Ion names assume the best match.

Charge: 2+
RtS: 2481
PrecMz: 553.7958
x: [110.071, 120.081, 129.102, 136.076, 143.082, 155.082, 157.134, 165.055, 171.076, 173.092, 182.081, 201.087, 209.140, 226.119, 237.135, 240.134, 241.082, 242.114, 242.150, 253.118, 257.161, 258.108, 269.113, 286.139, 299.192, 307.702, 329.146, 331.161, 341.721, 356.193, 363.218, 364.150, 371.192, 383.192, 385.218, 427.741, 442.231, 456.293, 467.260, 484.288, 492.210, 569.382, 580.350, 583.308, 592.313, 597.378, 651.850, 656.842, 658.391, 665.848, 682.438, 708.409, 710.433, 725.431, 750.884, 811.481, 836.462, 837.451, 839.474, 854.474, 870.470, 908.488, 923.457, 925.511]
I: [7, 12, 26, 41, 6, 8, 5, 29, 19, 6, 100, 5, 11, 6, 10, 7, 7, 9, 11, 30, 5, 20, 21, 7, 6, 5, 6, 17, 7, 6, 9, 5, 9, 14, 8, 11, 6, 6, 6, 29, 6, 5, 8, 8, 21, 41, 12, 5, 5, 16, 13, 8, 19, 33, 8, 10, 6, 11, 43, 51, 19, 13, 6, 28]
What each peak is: 136.076 imm(Y) | 173.092 int EA-CO | 182.081 y1+ | 201.087 int EA | 240.134 b2-NH3+ | 242.150 int LQ | 253.118 y2+ | 257.161 b2+ | 258.108 int QE | 299.192 b5++ | 329.146 int QEA | 356.193 int QQV | 363.218 b6++ | 364.150 y3-H2O+ | 371.192 int LQE | 385.218 b3+ | 427.741 b7++ | 442.231 int LQEA | 456.293 a4+ | 467.260 b4-NH3+ | 484.288 b4+ | 492.210 y4-H2O+ | 580.350 b5-NH3+ | 597.378 b5+ | 708.409 b6-NH3+ | 725.431 b6+ | 836.462 b7-H2O+ | 837.451 b7-NH3+ | 854.474 b7+ | 908.488 b8-NH3+ | 925.511 b8+
Proposed peptide: KQQVLQEAY
How sure: firm, 99%
Runners-up: none
PTMs: none
Elemental formula: C49H79N13O16
Error: +0.2 ppm
Share of listed intensity explained: 56%
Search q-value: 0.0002
Protein: Arsenite methyltransferase (AS3MT, Q9HBK9)
Protein positions: 164-172
Observed mass: 1105.577 Da

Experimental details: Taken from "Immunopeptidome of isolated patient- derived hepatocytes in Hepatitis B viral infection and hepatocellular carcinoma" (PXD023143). Organism of origin: Homo sapiens. Recorded for this sample: extract: HLA-I bound peptides (immunoprecipitation). Protease digestion: not performed. Instrument: Orbitrap Fusion Lumos; fragmentation: HCD.